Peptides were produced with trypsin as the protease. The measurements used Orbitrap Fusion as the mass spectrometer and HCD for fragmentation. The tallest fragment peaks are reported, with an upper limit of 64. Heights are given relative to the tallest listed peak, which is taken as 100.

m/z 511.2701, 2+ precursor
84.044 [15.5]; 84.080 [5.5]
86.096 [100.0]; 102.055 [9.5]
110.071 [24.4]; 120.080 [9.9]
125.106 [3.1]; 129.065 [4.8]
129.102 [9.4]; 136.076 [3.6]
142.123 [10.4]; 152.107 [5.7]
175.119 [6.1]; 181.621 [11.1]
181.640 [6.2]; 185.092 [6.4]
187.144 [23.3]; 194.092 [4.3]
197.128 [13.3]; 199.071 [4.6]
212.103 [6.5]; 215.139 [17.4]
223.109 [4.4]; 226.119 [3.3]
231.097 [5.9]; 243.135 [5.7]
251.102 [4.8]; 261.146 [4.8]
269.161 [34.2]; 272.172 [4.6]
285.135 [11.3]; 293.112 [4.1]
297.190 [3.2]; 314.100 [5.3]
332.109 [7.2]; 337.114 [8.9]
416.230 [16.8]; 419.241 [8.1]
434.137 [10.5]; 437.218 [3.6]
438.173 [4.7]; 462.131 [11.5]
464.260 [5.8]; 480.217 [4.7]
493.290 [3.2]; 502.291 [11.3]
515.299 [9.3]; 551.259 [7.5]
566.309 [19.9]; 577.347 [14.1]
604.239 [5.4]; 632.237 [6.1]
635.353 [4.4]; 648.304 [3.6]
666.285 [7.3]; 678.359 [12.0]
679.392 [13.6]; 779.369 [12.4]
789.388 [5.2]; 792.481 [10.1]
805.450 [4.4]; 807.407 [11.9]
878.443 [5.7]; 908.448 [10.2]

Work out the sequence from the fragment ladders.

The precursor has m/z 511.2701 and charge 2+, which gives a neutral mass of 1020.526 Da.

Reading the y ions from the C-terminus, with water plus a proton (19.018) as the start:
y2 269.161: +250.143 = tentatively H + L/I, order unknown
y3 416.230: +147.069 = F
y4 515.299: +99.069 = V
y5 678.359: +163.060 = Y
y6 807.407: +129.048 = E
y7 908.448: +101.041 = T
Subtract the last y ion from the whole peptide (MH+): 113.08 = L/I

Partial sequence: LTEYVF(250.143 Da). Each L may be isoleucine.

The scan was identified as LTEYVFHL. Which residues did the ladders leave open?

HL accounts for the 250.143 gap (calc. 250.143).
Its calculated mass is 1020.528 Da, and the precursor gives 1020.526.

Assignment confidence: 0.99
Ion assignments:
- immonium L/I, 86.096
- y2, 269.161
- immonium H, 110.071
- a2, 187.144
- b2, 215.139
- y3, 416.230
- immonium E-H2O, 84.044
- b2-H2O, 197.128
- y5, 678.359
- y6, 807.407
- internal FH, 285.135
- y7, 908.448
- immonium F, 120.080
- immonium E, 102.055
- y4, 515.299
- internal TE, 231.097
- y6-H2O, 789.388
- internal EY, 293.112
- immonium Y, 136.076